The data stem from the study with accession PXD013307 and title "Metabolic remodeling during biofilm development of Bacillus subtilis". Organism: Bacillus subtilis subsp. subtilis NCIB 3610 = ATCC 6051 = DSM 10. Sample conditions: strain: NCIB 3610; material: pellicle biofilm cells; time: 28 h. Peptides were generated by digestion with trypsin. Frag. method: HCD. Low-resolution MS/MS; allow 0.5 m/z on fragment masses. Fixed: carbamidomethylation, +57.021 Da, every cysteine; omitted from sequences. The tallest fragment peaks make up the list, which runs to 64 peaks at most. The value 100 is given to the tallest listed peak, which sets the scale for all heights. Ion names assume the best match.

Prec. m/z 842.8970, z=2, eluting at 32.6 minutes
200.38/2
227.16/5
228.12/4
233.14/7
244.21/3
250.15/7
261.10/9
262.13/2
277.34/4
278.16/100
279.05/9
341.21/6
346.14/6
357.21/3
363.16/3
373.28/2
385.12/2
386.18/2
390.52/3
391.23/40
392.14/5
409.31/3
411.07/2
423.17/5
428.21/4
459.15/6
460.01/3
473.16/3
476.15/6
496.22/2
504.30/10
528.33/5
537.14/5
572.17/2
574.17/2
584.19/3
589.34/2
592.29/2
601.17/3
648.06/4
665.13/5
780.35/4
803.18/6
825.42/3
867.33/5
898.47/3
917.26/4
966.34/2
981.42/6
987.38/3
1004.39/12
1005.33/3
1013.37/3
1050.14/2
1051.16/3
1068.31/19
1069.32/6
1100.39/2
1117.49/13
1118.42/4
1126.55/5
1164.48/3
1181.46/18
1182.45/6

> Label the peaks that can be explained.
[(423.17, "y3"), (537.14, "y4"), (665.13, "y5"), (780.35, "y6"), (867.33, "y7"), (981.42, "y8"), (1068.31, "y9"), (1181.46, "y10"), (278.16, "b2"), (391.23, "b3"), (504.30, "b4"), (1164.48, "y10-NH3"), (261.10, "b2-NH3"), (373.28, "b3-H2O"), (250.15, "a2"), (363.16, "a3"), (589.34, "a5"), (392.14, "b3 isotope"), (1069.32, "y9 isotope"), (1182.45, "y10 isotope")]

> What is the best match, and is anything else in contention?
  YNIILSNSDQNM[Oxidation]EK, probability 99%

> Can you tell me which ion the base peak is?
The peak at m/z 278.16 comes from b2, that is, the first 2 residues (YN), charge 1+.

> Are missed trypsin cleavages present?
None were missed.

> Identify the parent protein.
Catabolite control protein A (ccpA, P25144), residues 92 to 105.

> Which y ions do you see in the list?
y3, y4, y5, y6, y7, y8, y9 and y10.